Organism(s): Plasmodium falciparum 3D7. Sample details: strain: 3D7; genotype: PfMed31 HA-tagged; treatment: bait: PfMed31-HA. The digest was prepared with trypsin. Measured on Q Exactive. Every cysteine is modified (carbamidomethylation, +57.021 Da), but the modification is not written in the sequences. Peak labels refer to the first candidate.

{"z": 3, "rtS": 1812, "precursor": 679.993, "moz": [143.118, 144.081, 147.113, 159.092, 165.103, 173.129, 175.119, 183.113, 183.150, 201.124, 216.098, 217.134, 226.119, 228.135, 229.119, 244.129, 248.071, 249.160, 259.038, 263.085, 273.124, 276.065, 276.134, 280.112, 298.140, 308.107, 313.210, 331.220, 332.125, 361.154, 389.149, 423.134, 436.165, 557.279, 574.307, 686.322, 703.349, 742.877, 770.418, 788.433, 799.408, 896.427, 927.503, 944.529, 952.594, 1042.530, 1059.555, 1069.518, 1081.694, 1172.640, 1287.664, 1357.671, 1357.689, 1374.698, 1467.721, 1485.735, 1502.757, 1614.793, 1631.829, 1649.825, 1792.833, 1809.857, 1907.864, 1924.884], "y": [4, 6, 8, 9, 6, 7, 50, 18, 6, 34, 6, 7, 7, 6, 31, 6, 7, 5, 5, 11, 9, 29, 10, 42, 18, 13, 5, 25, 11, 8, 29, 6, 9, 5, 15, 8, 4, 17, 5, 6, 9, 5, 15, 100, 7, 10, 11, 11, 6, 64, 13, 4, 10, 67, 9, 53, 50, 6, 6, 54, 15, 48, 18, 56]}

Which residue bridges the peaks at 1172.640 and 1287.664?
The two peaks differ by 115.024; this matches aspartate (D), residue mass 115.027.

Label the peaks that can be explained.
- y(1), 175.12
- a(2), 201.12
- internal QS, 216.10
- b(2), 229.12
- internal DK, 244.13
- internal DC-CO, 248.07
- internal DC, 276.07
- internal FQ, 276.13
- internal CF-CO, 280.11
- internal CF, 308.11
- y(2)-H2O, 313.21
- y(2), 331.22
- a(3), 361.15
- b(3), 389.15
- internal DCF, 423.13
- internal CFQ, 436.17
- y(4)-NH3, 557.28
- y(4), 574.31
- y(5)-NH3, 686.32
- y(5), 703.35
- y(12)-H2O^2, 742.88
- y(6)-NH3, 799.41
- y(14)-H2O^2, 896.43
- y(7)-NH3, 927.50
- y(7), 944.53
- y(8)-NH3, 1042.53
- y(8), 1059.56
- y(9), 1172.64
- y(10), 1287.66
- y(11)-NH3, 1357.67
- y(11), 1374.70
- y(12)-NH3, 1485.74
- y(12), 1502.76
- y(13)-H2O, 1631.83
- y(13), 1649.83
- y(14)-NH3, 1792.83
- y(14), 1809.86
- y(15)-NH3, 1907.86
- y(15), 1924.88

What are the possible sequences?
IDCFQSDIDKLENERR, probability 99%

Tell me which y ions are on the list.
y1, y2, y4, y5, y7, y8, y9, y10, y11, y12, y13, y14 and y15.

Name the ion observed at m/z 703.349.
The m/z 703.349 peak is y(5), meaning the last 5 residues (ENERR), charge 1+.

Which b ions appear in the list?
b2 and b3.